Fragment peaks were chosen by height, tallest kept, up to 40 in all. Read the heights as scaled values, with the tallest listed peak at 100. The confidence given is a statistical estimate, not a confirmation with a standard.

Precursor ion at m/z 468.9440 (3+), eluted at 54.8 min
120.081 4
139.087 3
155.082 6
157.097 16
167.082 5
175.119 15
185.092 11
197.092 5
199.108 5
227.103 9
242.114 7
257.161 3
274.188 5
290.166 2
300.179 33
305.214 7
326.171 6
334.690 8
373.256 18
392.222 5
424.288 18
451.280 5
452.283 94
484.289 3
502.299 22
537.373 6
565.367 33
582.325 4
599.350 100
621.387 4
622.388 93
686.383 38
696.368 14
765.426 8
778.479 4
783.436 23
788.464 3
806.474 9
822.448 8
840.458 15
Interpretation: (+304.21)-FIGPSPEVVR (0.99)
PTMs: a TMTpro tag on the N-terminus; Theoretical neutral mass: 1403.8097 Da; Mass error: +0.3 ppm; Bonds covered: 9 of 9; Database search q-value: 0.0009; Neutral mass: 1403.810 Da; Stretches of unproven order: none
Fragment ions:
175.119,y1
274.188,y2
373.256,y3
502.299,y4
599.350,y5
300.179,y5++
686.383,y6
783.436,y7
392.222,y7++
840.458,y8
452.283,b1
565.367,b2
622.388,b3
806.474,b5
257.161,y2-NH3
484.289,y4-H2O
582.325,y5-NH3
334.690,y6-H2O++
765.426,y7-H2O
822.448,y8-H2O
788.464,b5-H2O
424.288,a1
537.373,a2
778.479,a5
155.082,GP internal
157.097,PS-CO internal
167.082,PS-H2O internal
185.092,PS internal
199.108,PE-CO internal
227.103,PE internal
242.114,GPS internal
326.171,PEV internal
120.081,imm. F
305.214,cleaved tag

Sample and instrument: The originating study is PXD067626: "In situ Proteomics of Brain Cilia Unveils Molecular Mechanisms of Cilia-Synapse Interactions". Organism(s): Mus musculus. Proximity biotinylation with an Arl13b-TurboID knock-in mouse was used to map the proteome of primary cilia in brain and compare it with kidney cilia. Streptavidin-enriched biotinylated proteins from TurboID and control tissues were quantified by multiplexed TMTpro proteomics after high-pH fractionation. Streptavidin bead enrichment of biotinylated proteins, on-bead trypsin digestion, TMTpro labelling, pooling, high-pH reversed-phase fractionation (6 or 12 fractions); nanoLC on Accucore C18 with FAIMS on Orbitrap Exploris 480 or Ascend, HCD MS2. Protein cleavage by trypsin. The peptide ions were fragmented by HCD.